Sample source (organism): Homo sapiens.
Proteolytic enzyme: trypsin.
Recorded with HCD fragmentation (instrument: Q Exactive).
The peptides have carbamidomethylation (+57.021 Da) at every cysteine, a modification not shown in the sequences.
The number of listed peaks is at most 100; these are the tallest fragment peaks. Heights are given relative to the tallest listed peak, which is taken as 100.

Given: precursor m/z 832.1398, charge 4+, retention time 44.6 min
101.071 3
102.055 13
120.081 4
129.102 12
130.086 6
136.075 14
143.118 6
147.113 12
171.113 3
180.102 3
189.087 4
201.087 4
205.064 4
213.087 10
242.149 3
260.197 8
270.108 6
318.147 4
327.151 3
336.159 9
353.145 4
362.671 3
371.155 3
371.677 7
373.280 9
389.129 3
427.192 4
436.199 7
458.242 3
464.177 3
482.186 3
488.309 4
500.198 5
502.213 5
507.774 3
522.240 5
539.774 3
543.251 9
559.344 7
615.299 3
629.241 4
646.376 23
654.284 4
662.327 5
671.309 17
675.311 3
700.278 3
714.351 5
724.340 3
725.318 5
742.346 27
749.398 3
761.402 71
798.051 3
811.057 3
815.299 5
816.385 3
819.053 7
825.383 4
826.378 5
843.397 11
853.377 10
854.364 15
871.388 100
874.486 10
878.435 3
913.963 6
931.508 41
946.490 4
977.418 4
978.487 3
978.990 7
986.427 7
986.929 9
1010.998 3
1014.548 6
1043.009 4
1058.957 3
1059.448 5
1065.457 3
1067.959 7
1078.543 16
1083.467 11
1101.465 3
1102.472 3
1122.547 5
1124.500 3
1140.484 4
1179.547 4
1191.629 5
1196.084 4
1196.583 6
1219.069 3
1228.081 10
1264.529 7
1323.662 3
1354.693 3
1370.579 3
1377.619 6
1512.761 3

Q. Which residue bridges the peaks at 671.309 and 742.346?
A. The two peaks differ by 71.037; this matches alanine (A), residue mass 71.037.

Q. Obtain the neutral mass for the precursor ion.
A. Computed: 3324.530 Da. Method: (m/z − 1.00728) × 4.

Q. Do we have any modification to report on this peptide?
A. Yes, the peptide has oxidation on M21 and deamidation on N24.

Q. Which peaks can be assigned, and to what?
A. a1 = 101.07; immonium E = 102.06; y1-H2O = 129.10; y1-NH3 = 130.09; immonium Y = 136.08; internal GL-CO = 143.12; y1 = 147.11; internal GL = 171.11; internal AE = 201.09; internal M(ox)G = 205.06; internal PD = 213.09; y2 = 260.20; internal PDG = 270.11; internal LM(ox)G = 318.15; b5-H2O(2+) = 327.15; b5(2+) = 336.16; b6-H2O(2+) = 362.67; internal PDGT = 371.16; b6(2+) = 371.68; y3 = 373.28; internal N(deam)SAD = 389.13; b7-H2O(2+) = 427.19; b7(2+) = 436.20; y4 = 488.31; internal PDGTE = 500.20; y10-CH4SO(2+) = 507.77; y10(2+) = 539.77; b4 = 543.25; y5 = 559.34; internal PDGTEE = 629.24; y6 = 646.38; b5-NH3 = 654.28; b5 = 671.31; a6 = 714.35; b6-H2O = 724.34; b6-NH3 = 725.32; b6 = 742.35; y7 = 761.40; y23(3+) = 819.05; a7 = 843.40; b7-H2O = 853.38; b7-NH3 = 854.36; b7 = 871.39; y8 = 874.49; y17(2+) = 913.96; y9 = 931.51; y18-CH4SO(2+) = 946.49; b18-H2O(2+) = 977.42; y18(2+) = 978.49; y18(2+)+i = 978.99; b18(2+) = 986.43; b18(2+)+i = 986.93; y10-CH4SO = 1014.55; y19(2+) = 1043.01; b19-H2O(2+) = 1058.96; b19-NH3(2+) = 1059.45; b9-H2O = 1065.46; b19(2+) = 1067.96; y10 = 1078.54; b9 = 1083.47; b20(2+) = 1124.50; b10 = 1140.48; y22(2+) = 1179.55; y11 = 1191.63; y23-CH4SO(2+) = 1196.08; y23-CH4SO(2+)+i = 1196.58; y23-H2O(2+) = 1219.07; y23(2+) = 1228.08; y12 = 1354.69; b12 = 1370.58; y14 = 1512.76

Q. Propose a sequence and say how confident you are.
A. QREEQAEPDGTEEADKSAYLM(ox)GLN(deam)SADLLK
How sure: 99%

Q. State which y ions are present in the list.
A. y1, y2, y3, y4, y5, y6, y7, y8, y9, y10, y11, y12, y14, y17, y18, y19, y22 and y23.

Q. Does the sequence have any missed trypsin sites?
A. 2, namely after R2 and K16.

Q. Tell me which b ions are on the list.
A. b4, b5, b6, b7, b9, b10, b12, b18, b19 and b20.

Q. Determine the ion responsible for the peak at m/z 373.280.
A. Ion: y3. m/z: 373.280. Corresponds to the last 3 residues (LLK), charge 1+.